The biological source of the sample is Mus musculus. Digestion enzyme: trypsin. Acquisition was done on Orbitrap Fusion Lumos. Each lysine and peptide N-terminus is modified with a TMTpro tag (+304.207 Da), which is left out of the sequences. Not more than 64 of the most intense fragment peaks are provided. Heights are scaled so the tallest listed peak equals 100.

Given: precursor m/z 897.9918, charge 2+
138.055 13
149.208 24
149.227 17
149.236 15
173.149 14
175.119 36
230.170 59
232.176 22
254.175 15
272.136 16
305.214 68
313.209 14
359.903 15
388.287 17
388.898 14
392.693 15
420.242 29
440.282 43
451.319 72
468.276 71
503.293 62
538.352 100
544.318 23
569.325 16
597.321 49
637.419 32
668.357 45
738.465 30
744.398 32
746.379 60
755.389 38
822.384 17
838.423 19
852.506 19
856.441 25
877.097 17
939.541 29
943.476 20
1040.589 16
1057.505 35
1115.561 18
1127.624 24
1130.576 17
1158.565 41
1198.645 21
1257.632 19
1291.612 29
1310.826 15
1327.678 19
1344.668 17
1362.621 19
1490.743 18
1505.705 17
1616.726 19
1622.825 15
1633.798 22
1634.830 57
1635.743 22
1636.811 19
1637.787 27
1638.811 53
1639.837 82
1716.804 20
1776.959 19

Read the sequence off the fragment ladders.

Precursor m/z 897.9918, charge 2+, neutral mass 1793.969 Da.

From the C-terminus, the y series, with water plus one proton (19.018) as its origin:
y1 451.319: +432.301 = K(+304.21)
y2 538.352: +87.033 = S
y3 637.419: +99.067 = V
y4 738.465: +101.046 = T
y5 852.506: +114.041 = N
y6 939.541: +87.035 = S
y7 1040.589: +101.048 = T
y8 1127.624: +87.035 = S
y9 1198.645: +71.021 = A
y10 1327.678: +129.033 = possibly E
Spacing between the final y ion and MH+: 467.30 = Y with the terminal +304.21

b ladder, read from the N-terminal end, beginning with a proton (1.007):
b1 468.276: +467.269 = Y with the terminal +304.21
b2 597.321: +129.045 = possibly E
b3 668.357: +71.036 = A
b4 755.389: +87.032 = S
b5 856.441: +101.052 = T
b6 943.476: +87.035 = S
b7 1057.505: +114.029 = N
b8 1158.565: +101.060 = T
b9 1257.632: +99.067 = V
b10 1344.668: +87.036 = S
Last b -> MH+ - H2O (whole peptide): 432.30 = K(+304.21)

These singly charged ions give only part of the sequence: Y[129.045 Da]ASTSNTVSK.

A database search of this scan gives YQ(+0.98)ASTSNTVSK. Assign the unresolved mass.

129.045 = Q(+0.98) (calculated 129.043)
The peptide's calculated mass is 1793.966 Da.

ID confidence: secure
Annotated peaks: whole tag = 305.214; a1 = 440.282; y1 = 451.319; b1 = 468.276; y2 = 538.352; a2 = 569.325; b2 = 597.321; y3 = 637.419; b3 = 668.357; y4 = 738.465; b4 = 755.389; b5-H2O = 838.423; y5 = 852.506; b5 = 856.441; y6 = 939.541; b6 = 943.476; y7 = 1040.589; b7 = 1057.505; y8 = 1127.624; b8 = 1158.565; y9 = 1198.645; b9 = 1257.632; y10 = 1327.678; b10 = 1344.668